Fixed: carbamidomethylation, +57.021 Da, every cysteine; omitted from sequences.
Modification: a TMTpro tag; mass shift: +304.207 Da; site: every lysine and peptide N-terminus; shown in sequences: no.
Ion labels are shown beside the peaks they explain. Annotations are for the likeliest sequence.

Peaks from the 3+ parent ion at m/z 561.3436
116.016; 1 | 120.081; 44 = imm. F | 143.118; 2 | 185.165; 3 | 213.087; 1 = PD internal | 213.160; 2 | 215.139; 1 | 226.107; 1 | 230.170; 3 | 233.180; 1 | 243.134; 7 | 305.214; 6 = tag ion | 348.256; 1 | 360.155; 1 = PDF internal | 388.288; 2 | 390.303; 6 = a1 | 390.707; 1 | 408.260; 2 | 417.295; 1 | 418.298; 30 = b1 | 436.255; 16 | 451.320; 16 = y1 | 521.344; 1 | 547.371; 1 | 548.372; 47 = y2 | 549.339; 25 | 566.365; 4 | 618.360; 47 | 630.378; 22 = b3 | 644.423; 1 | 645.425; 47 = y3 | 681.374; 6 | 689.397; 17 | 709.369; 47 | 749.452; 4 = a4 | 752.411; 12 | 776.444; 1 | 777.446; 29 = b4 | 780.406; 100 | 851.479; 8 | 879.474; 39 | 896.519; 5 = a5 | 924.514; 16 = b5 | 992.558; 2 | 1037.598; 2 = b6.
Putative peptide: IPDFFIPPK [99%]
Mods: only the fixed ones
Bonds covered: 7 of 8
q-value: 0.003
Organism: Rattus norvegicus
Neutral mass: 1681.009 Da

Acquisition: Source organism: Rattus norvegicus. Conditions of this sample: material: hippocampus; time: young adult (8 weeks old at start); tmt mix: ethanol gavage and water gavage rats; fraction: 18. Proteolysis: trypsin. The peptides were measured on Q Exactive HF.